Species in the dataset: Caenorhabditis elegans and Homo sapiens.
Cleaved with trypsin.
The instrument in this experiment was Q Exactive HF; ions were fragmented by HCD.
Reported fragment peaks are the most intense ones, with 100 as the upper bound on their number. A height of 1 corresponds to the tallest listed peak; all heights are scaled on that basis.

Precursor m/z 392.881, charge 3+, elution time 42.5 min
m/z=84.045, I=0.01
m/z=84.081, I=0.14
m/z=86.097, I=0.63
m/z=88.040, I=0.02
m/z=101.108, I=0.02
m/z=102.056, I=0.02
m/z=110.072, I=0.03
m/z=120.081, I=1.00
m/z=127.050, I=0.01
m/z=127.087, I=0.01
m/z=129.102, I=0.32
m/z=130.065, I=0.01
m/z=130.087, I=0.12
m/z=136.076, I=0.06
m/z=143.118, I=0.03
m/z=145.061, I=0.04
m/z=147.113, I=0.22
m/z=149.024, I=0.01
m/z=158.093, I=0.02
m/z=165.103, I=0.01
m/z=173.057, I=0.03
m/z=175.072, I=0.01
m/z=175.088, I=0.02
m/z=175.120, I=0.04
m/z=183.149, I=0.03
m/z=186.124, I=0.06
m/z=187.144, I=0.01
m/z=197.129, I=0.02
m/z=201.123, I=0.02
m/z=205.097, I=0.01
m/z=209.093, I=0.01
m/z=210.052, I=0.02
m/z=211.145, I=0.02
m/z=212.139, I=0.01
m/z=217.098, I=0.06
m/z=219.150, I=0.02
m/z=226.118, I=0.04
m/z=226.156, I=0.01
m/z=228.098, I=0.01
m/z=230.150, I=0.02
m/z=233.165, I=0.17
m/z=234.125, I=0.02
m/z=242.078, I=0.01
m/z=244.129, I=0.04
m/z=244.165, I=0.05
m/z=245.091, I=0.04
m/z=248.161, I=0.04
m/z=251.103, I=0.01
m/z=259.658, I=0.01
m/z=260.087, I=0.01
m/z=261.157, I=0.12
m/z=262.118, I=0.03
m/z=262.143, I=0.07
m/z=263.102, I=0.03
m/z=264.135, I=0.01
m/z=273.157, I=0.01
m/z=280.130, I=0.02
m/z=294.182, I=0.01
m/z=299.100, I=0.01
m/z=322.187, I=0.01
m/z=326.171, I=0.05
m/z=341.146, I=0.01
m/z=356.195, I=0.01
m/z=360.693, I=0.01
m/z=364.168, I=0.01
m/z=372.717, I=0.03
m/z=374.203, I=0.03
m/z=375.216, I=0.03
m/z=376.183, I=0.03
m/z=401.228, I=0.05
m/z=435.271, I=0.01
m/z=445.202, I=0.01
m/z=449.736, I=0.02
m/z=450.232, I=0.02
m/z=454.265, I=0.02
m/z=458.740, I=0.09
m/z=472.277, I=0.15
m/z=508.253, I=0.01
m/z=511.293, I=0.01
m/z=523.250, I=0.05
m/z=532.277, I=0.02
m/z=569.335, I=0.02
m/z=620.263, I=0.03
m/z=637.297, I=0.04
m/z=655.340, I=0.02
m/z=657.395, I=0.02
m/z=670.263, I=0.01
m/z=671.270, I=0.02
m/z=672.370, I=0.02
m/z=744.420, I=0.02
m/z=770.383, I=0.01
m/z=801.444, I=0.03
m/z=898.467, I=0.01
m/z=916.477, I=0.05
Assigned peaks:
147.11: y1
262.14: y2
472.28: y4
657.40: y6
744.42: y7
372.72: y7^2
801.44: y8
401.23: y8^2
916.48: y9
458.74: y9^2
532.28: y10^2
261.16: b2
376.18: b3
129.10: y1-H2O
130.09: y1-NH3
244.13: y2-H2O
454.27: y4-H2O
450.23: y9-NH3^2
898.47: b9-NH3
449.74: b9-NH3^2
233.17: a2
127.05: internal-GS-H2O
145.06: internal-GS
173.06: internal-N(deam)G
183.15: internal-PI-CO
186.12: internal-GK
211.15: internal-PI
226.16: internal-KP
242.08: internal-N(deam)GS-H2O
260.09: internal-N(deam)GS
263.10: internal-FN(deam)
273.16: internal-SGK
326.17: internal-PID
84.08: imm(K-NH3)
86.10: imm(L/I)
88.04: imm(D)
101.11: imm(K)
120.08: imm(F)
Interpretation: IFN(deam)GSGKPIDK - 99%
Molecular formula: C53H85N13O17
Share of listed intensity explained: 76%
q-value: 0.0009
Order not fixed by the main ion series: G6-K7, P8-I9